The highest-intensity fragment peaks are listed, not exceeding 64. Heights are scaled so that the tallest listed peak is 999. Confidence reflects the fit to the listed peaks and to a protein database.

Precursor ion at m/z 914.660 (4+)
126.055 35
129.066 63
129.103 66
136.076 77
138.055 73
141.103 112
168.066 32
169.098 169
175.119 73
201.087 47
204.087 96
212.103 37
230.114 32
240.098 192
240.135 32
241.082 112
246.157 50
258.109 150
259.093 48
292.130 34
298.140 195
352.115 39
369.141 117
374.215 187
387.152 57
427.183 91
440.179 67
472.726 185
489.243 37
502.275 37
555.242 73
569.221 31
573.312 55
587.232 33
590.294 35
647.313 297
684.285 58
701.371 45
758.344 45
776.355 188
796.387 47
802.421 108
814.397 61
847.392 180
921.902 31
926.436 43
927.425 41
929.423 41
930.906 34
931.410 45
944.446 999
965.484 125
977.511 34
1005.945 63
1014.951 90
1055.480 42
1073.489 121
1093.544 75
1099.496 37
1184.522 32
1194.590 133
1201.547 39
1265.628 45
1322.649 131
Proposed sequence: EQEAEKVDEEEGEKTEPAPAEEQEPAEGTDQAR [0.99]
Modifications: none | Elemental formula: C148H231N41O67 | Bonds covered: 18 of 32 | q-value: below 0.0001 | Protein match: A-kinase anchor protein 12 (Akap12, Q9WTQ5) | Residues: 316-348 | Measured neutral mass: 3654.611 Da
Fragment assignments: int(PA-CO) = 141.103; int(PA) = 169.098; y1 = 175.119; int(EA) = 201.087; a2 = 230.114; b2-H2O = 240.098; int(APA) = 240.135; b2-NH3 = 241.082; y2 = 246.157; b2 = 258.109; int(EE) = 259.093; int(EPA) = 298.140; b3-H2O = 369.141; y3 = 374.215; b3 = 387.152; int(PAEE) = 427.183; b4-H2O = 440.179; y9++ = 472.726; y4 = 489.243; int(PAEEQ) = 555.242; b5-H2O = 569.221; b5 = 587.232; y5 = 590.294; y6 = 647.313; int(PAEEQE) = 684.285; y7-H2O = 758.344; y7 = 776.355; b7-H2O = 796.387; b7 = 814.397; y8 = 847.392; b16-H2O++ = 921.902; y9-H2O = 926.436; y9-NH3 = 927.425; b8 = 929.423; b16++ = 930.906; b16++ M+1 = 931.410; y9 = 944.446; b18-H2O++ = 1005.945; b18++ = 1014.951; y10-H2O = 1055.480; y10 = 1073.489; y11-NH3 = 1184.522; y11 = 1201.547
Looks chimeric with: AGYSQGATQYTQAQQAR/2 at m/z 914.94, with b2 = 129.066; b3 = 292.130; y4 = 502.275; y5 = 573.312; y6 = 701.371; y7 = 802.421; y8 = 965.484; y9 = 1093.544; y10 = 1194.590; y11 = 1265.628; y12 = 1322.649

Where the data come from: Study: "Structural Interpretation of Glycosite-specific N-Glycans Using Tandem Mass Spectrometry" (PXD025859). The study develops StrucGP, an algorithm for interpreting site-specific N-glycan structures on intact glycopeptides from tandem mass spectra. Intact glycopeptides from mouse brain, Drosophila cells and a mixture of four standard glycoproteins were analysed, using different combinations of desalting and enrichment columns and exoglycosidase digestions (sialidase, fucosidase, hexosaminidase, galactosidase) to validate the structure assignments. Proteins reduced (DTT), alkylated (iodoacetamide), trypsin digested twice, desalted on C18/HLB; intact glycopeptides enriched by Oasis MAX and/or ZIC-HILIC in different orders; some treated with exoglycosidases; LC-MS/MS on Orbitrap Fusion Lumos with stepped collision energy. Sample conditions: organism: Mus musculus; material: brain; treatment: untreated; extract: MAX glycopeptide enrichment. Enzyme: trypsin. Which instrument and fragmentation? Orbitrap Fusion Lumos and HCD.